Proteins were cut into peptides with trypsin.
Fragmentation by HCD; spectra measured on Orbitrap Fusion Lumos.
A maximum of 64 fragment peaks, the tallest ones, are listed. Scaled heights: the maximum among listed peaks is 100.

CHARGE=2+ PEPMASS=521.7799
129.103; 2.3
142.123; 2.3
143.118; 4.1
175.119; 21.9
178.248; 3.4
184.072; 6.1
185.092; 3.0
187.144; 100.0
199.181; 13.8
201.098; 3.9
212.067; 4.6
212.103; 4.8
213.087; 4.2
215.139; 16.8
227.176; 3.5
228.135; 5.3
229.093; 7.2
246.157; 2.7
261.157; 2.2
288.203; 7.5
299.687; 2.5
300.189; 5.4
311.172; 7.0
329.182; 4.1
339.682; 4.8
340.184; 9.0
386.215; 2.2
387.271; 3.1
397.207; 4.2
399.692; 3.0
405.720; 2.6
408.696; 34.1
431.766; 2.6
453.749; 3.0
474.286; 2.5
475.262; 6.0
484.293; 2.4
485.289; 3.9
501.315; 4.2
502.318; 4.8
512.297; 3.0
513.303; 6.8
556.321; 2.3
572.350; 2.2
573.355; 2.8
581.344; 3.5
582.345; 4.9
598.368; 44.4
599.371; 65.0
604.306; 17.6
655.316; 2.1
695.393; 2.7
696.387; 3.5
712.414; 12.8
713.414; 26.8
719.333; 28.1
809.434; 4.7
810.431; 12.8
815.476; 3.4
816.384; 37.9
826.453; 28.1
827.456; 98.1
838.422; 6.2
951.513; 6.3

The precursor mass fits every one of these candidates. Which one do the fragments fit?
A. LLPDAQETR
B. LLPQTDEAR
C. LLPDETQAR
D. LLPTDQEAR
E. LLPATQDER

Which one? C, LLPDETQAR. Matches among the b and y ions: 6 for A, 6 for B, 8 for C, 6 for D and 5 for E.

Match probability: 0.99
Peaks accounted for: y1 175.119 | a2 199.181 | b2 227.176 | y2 246.157 | y7-H2O++ 399.692 | y7++ 408.696 | y4 475.262 | y5 604.306 | y6 719.333 | y7 816.384